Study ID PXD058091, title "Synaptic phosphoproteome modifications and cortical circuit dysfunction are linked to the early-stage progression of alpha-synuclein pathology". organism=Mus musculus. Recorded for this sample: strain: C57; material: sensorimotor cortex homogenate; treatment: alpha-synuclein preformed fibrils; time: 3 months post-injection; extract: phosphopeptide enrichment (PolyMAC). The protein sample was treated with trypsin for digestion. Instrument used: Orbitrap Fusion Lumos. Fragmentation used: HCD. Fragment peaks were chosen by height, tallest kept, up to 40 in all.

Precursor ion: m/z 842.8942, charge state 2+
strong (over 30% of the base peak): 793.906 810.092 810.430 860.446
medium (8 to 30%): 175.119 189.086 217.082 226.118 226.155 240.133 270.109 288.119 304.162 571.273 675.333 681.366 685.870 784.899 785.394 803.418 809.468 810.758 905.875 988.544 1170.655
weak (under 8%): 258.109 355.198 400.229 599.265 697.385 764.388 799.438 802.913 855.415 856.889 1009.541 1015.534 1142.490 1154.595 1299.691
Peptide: SEAES[+79.9663]LKGKLEEER
ID confidence: very strong
Close rivals: -
Elemental formula: C66H114N19O30P
Theoretical neutral mass: 1683.7717 Da
Precursor error: +1.3 ppm
Intensity explained: 54%
Species: Mus musculus
Neutral mass: 1683.774 Da
Interpreted peaks: 175.12 [y1] | 189.09 [a2] | 217.08 [b2] | 270.11 [b3-H2O] | 288.12 [b3] | 304.16 [y2] | 599.27 [b6-H3PO4] | 675.33 [y5] | 685.87 [y12-H3PO4²⁺] | 793.91 [precursor-H3PO4²⁺] | 803.42 [y6] | 860.45 [y7] | 988.54 [y8] | 1154.60 [b11-H3PO4] | 1170.66 [y10-H3PO4] | 1299.69 [y11-H3PO4]